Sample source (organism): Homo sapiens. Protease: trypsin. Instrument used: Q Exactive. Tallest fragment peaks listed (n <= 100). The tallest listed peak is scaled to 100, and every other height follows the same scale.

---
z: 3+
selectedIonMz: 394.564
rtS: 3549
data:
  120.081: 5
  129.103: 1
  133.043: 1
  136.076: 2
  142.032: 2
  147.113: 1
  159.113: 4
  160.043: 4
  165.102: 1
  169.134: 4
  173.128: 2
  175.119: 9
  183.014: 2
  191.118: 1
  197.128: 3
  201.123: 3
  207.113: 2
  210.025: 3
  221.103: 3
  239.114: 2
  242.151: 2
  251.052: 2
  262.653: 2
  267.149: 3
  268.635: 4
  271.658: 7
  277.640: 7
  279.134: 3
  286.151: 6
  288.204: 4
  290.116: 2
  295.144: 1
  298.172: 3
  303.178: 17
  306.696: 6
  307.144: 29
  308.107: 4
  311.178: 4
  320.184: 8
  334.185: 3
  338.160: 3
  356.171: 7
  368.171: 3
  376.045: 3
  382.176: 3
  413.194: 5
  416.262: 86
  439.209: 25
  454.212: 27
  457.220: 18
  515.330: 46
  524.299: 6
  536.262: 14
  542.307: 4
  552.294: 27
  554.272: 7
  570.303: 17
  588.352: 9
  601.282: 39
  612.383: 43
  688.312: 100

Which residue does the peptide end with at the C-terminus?
R (arginine).

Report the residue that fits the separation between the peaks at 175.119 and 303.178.
The interval measures 128.059 and matches glutamine (Q), residue mass 128.059.

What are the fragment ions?
175.119 y1, 303.178 y2, 416.262 y3, 515.330 y4, 612.383 y5, 306.696 y5(2+), 356.171 b3, 457.220 b4, 570.303 b5, 334.185 b6(2+), 286.151 y2-17, 338.160 b3-18, 439.209 b4-18, 552.294 b5-18, 191.118 a2, 542.307 a5, 169.134 internal PV-28, 197.128 internal PV, 221.103 internal HT-18, 239.114 internal HT, 242.151 internal IQ, 120.081 imm(F)

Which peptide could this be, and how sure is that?
AFHTIPVIQR (99%)

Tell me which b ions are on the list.
b3, b4, b5 and b6.